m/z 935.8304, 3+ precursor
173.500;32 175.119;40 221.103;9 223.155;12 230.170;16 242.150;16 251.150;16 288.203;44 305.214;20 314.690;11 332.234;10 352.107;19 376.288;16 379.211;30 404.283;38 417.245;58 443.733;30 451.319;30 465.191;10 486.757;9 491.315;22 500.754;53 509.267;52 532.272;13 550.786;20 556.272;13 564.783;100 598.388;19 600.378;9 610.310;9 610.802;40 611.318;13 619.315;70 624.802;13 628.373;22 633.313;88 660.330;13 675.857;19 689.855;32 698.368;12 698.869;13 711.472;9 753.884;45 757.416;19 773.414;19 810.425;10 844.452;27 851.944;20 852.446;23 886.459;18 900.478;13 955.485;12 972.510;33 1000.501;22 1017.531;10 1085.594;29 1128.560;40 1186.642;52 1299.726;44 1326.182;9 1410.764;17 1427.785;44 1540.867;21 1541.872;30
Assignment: [+304.2071]-VSHEENQHLQLTIQALQDELR, probability 0.99
Monoisotopic mass: 2804.4742 Da; Explained intensity: 74%; Neutral mass: 2804.469 Da
Fragment assignments:
173.500;32[?] 175.119;40[y1] 221.103;9[?] 223.155;12[int(HL-CO)] 230.170;16[?] 242.150;16[int(LQ)] 251.150;16[int(HL)] 288.203;44[y2] 305.214;20[whole tag] 314.690;11[b3++] 332.234;10[?] 352.107;19[?] 376.288;16[a1] 379.211;30[b4++] 404.283;38[b1] 417.245;58[y3] 443.733;30[b5++] 451.319;30[?] 465.191;10[?] 486.757;9[y8++] 491.315;22[b2] 500.754;53[b6++] 509.267;52[?] 532.272;13[y4] 550.786;20[?] 556.272;13[b7-NH3++] 564.783;100[b7++] 598.388;19[?] 600.378;9[a3] 610.310;9[?] 610.802;40[?] 611.318;13[?] 619.315;70[?] 624.802;13[b8-NH3++] 628.373;22[b3] 633.313;88[b8++] 660.330;13[y5] 675.857;19[?] 689.855;32[b9++] 698.368;12[?] 698.869;13[?] 711.472;9[?] 753.884;45[b10++] 757.416;19[b4] 773.414;19[y6] 810.425;10[b11++] 844.452;27[y7] 851.944;20[b12-H2O++] 852.446;23[b12-H2O++ isotope] 886.459;18[b5] 900.478;13[?] 955.485;12[y8-NH3] 972.510;33[y8] 1000.501;22[b6] 1017.531;10[?] 1085.594;29[y9] 1128.560;40[b7] 1186.642;52[y10] 1299.726;44[y11] 1326.182;9[?] 1410.764;17[y12-NH3] 1427.785;44[y12] 1540.867;21[y13] 1541.872;30[y13 isotope]

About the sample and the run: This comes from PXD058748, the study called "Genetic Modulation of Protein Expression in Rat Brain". Taxonomy: Rattus norvegicus. Recorded for this sample: material: whole brain. Enzyme used for proteolysis: trypsin. Acquisition details: instrument Orbitrap Fusion, fragmentation HCD.